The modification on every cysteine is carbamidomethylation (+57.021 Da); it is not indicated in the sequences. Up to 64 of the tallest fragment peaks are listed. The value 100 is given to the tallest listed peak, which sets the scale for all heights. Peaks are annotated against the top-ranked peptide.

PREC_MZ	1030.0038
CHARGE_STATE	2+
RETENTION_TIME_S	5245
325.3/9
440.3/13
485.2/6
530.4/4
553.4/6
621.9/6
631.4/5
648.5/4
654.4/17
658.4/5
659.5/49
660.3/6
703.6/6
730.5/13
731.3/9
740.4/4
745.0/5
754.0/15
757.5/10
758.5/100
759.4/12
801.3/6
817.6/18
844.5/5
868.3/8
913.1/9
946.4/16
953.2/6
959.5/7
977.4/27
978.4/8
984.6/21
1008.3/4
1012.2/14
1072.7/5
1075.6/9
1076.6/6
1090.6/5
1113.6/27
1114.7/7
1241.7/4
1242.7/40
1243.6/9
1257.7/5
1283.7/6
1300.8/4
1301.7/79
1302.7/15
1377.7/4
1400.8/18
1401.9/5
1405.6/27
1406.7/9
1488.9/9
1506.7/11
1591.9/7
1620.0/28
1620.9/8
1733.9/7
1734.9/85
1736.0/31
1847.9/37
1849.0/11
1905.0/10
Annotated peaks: y3 at 325.3 | y4 at 440.3 | y5 at 553.4 | y6 at 654.4 | y7 at 817.6 | y8 at 946.4 | y9 at 1075.6 | y11 at 1301.7 | y12 at 1400.8 | y15++ at 913.1 | b4 at 530.4 | b5 at 659.5 | b6 at 758.5 | b8 at 984.6 | b9 at 1113.6 | b10 at 1242.7 | b10++ at 621.9 | b11 at 1405.6 | b11++ at 703.6 | b12 at 1506.7 | b12++ at 754.0 | b13 at 1620.0 | b14 at 1734.9 | b14++ at 868.3 | b15 at 1847.9 | b16 at 1905.0 | b16++ at 953.2 | y11-H2O at 1283.7 | b6-H2O at 740.4 | b12-H2O at 1488.9 | a5 at 631.4 | a6 at 730.5 | a11 at 1377.7 | a13 at 1591.9 | b5 iso1 at 660.3 | b6 iso1 at 759.4 | y9 iso1 at 1076.6 | b9 iso1 at 1114.7 | b10 iso1 at 1243.6 | y11 iso1 at 1302.7 | y12 iso1 at 1401.9 | b11 iso1 at 1406.7 | b13 iso1 at 1620.9 | b14 iso1 at 1736.0 | b15 iso1 at 1849.0
Suggested sequence: SFR(+10.01)EEVPEEEYTIDIGK(+8.01)
Confidence: very strong, 99%
Chemical formula: C78[13C]12H137N15[15N]6O33
Error: +0.9 ppm
Share of listed intensity explained: 86%
Cleavages seen: 13 of 16
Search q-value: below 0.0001
Order not shown by the fragments: S1-F2, R3-E4, P7-E8

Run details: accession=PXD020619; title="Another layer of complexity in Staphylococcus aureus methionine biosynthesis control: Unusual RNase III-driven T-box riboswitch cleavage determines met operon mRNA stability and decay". Derived from Staphylococcus aureus subsp. aureus str. Newman. Digestion enzyme: trypsin. Acquired with CID fragmentation. Fragments were measured at unit resolution, so match them within 0.5 m/z.